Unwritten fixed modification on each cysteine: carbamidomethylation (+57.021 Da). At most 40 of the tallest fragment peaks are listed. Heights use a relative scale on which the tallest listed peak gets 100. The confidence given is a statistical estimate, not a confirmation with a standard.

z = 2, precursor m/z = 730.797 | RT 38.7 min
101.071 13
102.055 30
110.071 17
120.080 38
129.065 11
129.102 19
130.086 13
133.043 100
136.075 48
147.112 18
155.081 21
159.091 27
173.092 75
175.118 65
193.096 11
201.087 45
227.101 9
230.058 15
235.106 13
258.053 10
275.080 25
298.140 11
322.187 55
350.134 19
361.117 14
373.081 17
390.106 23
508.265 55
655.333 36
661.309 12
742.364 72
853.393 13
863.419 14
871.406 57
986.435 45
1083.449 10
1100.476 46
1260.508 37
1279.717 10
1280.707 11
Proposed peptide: AECNDESFWFR
Probability correct: 0.99
Calculated mass: 1459.5827 Da; Source protein: OCIA domain-containing protein 1 (OCIAD1, Q9NX40); Location: 36-46; Measured neutral mass: 1459.579 Da; Residues the ladder does not order: A1-E2
Ions assigned:
101.071 13 unknown
102.055 30 imm. E
110.071 17 unknown
120.080 38 imm. F
129.065 11 unknown
129.102 19 unknown
130.086 13 unknown
133.043 100 imm. C(cam)
136.075 48 unknown
147.112 18 unknown
155.081 21 unknown
159.091 27 imm. W
173.092 75 a_2+
175.118 65 y_1+
193.096 11 unknown
201.087 45 b_2+
227.101 9 unknown
230.058 15 unknown
235.106 13 internal-SF
258.053 10 unknown
275.080 25 internal-CN
298.140 11 unknown
322.187 55 y_2+
350.134 19 unknown
361.117 14 b_3+
373.081 17 unknown
390.106 23 internal-CND
508.265 55 y_3+
655.333 36 y_4+
661.309 12 unknown
742.364 72 y_5+
853.393 13 y_6-H2O+
863.419 14 unknown
871.406 57 y_6+
986.435 45 y_7+
1083.449 10 y_8-NH3+
1100.476 46 y_8+
1260.508 37 y_9+
1279.717 10 unknown
1280.707 11 unknown

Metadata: Taxon: Homo sapiens. Recorded for this sample: run type: fraction series; strain: MHCC97H; material: cells; health: hepatocellular carcinoma; method: Q Exactive, data-dependent LC-MS/MS. The technique used to fragment the peptides was HCD.